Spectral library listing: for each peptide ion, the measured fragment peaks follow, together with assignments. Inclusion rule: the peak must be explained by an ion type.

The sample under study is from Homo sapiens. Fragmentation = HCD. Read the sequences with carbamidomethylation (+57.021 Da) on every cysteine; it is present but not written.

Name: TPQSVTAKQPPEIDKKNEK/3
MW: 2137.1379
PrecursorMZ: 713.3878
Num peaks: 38
101.072 24 immonium Q
129.102 53 y1-18
147.113 10 y1
171.113 17 a2
199.108 13 b2
200.140 19 internal-AK
226.118 17 internal-PQ
301.188 6 internal-TAK
414.198 8 b4
429.245 7 y7-17^2
462.252 8 b9-18^2
495.258 12 b5-18
513.267 8 b5
550.802 10 y9^2
590.322 12 y10-18^2
599.328 100 y10^2
646.393 12 y5
647.357 7 y17^3
654.351 7 y11-18^2
654.846 13 y11-17^2
667.344 7 b7-18
679.705 36 y18^3
685.355 6 b7
707.386 15 prec-18^3
727.398 7 y12^2
761.416 8 y6
813.447 36 b8
862.982 9 y15^2
863.484 11 y15^2 isotope
874.504 7 y7
906.494 29 y16^2
923.500 13 b9-18
941.507 30 b9
962.018 14 y17-17^2
970.525 14 y17^2
1100.597 26 y9
1197.650 62 y10
1308.691 6 y11-17
Estimated probability: 99%

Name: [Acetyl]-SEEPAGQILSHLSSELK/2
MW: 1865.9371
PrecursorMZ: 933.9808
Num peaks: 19
129.103 14 y1-18
130.050 7 b1
141.103 7 internal-PA-28
147.113 12 y1
169.096 7 internal-PA
241.082 54 b2-18
259.092 37 b2
260.196 19 y2
330.166 9 internal-SEL
388.133 18 b3
556.224 11 b5
563.299 11 y5
676.391 14 y6
740.412 93 y14^2
813.441 17 y7
900.475 51 y8
1013.559 21 y9
1126.643 21 y10
1479.810 100 y14
Estimated probability: 90%

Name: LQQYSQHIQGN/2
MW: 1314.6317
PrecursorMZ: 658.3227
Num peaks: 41
133.061 9 y1
173.056 10 y2-17
190.082 18 y2
214.155 5 a2
225.123 23 b2-17
242.150 100 b2
257.124 5 internal-QQ
292.129 2 internal-QY
300.130 7 y3-18
301.115 6 y3-17
318.141 14 y3
370.209 30 b3
431.225 4 y4
434.706 2 b7-17^2
443.215 4 b7^2
499.756 2 b8^2
500.258 2 b8^2 isotope
528.747 8 y9-18^2
533.272 9 b4
537.753 12 y9^2
555.276 6 b9-17^2
563.786 24 b9^2
568.282 12 y5
592.297 11 b10^2
592.782 8 y10-18^2
601.786 9 y10^2
620.304 2 b5
649.317 2 prec-18^2
649.810 25 prec-17^2
679.314 2 y6-17
696.343 5 y6
783.373 28 y7
868.400 6 b7-17
885.420 13 b7
946.435 33 y8
998.509 14 b8
1056.491 7 y9-18
1057.472 36 y9-17
1074.496 50 y9
1126.559 11 b9
1185.529 2 y10-17
Estimated probability: 99%

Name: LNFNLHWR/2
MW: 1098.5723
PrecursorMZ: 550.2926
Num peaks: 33
110.071 11 immonium H
120.081 19 immonium F
175.119 24 y1
200.139 10 a2
211.107 21 b2-17
228.134 43 b2
234.123 13 internal-NF-28
262.118 18 internal-NF
306.175 4 y4^2
344.171 3 y2-17
358.178 3 b3-17
361.198 52 y2
363.198 18 y5^2
365.192 3 internal-NLH
375.201 5 b3
376.162 4 internal-NFN
428.217 3 y6-17^2
436.729 26 y6^2
472.221 9 b4-17
481.230 5 y3-17
485.238 9 y7-17^2
489.242 4 b4
493.751 16 y7^2
498.256 63 y3
541.779 12 prec-17^2
602.334 3 b5
611.342 40 y4
708.361 9 y5-17
725.383 72 y5
855.427 9 y6-17
872.450 100 y6
969.475 9 y7-17
986.501 31 y7
Estimated probability: 99%